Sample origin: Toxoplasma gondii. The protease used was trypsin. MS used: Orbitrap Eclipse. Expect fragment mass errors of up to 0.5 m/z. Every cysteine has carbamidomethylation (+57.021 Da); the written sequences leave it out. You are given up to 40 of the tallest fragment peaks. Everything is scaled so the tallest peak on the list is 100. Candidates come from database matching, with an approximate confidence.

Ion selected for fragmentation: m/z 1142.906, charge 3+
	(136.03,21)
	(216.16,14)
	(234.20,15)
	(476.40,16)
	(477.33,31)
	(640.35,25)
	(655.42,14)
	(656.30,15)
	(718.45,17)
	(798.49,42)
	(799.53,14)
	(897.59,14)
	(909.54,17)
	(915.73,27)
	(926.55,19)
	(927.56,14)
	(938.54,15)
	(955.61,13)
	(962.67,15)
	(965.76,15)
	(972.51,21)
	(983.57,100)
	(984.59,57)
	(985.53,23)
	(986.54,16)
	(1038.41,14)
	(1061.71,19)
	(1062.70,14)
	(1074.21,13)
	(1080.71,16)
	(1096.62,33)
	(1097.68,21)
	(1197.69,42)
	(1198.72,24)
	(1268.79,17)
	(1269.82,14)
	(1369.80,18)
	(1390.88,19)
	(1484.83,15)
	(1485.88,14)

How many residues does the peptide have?
The peptide has 32 residues.

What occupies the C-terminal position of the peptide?
Lysine (K)

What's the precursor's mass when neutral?
Take the m/z, subtract 1.00728, multiply what remains by 3, and you get 3425.696 Da.

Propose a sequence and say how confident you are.
SKFILENTGALTDFYEIDTATLGQGTYGSVSK
Certainty: almost certain, 99%

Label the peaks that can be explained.
234.20 (y2), 477.33 (y5), 640.35 (y6), 798.49 (y8), 926.55 (y9), 983.57 (y10), 1096.62 (y11), 1197.69 (y12), 1268.79 (y13), 1369.80 (y14), 1484.83 (y15), 216.16 (b2), 476.40 (b4), 718.45 (b6), 1061.71 (b10), 1390.88 (b13), 915.73 (b16++), 909.54 (y9-NH3), 136.03 (imm Y), 927.56 (y9 iso1), 984.59 (y10 iso1), 1062.70 (b10 iso1), 1097.68 (y11 iso1), 1198.72 (y12 iso1), 1269.82 (y13 iso1), 1485.88 (y15 iso1)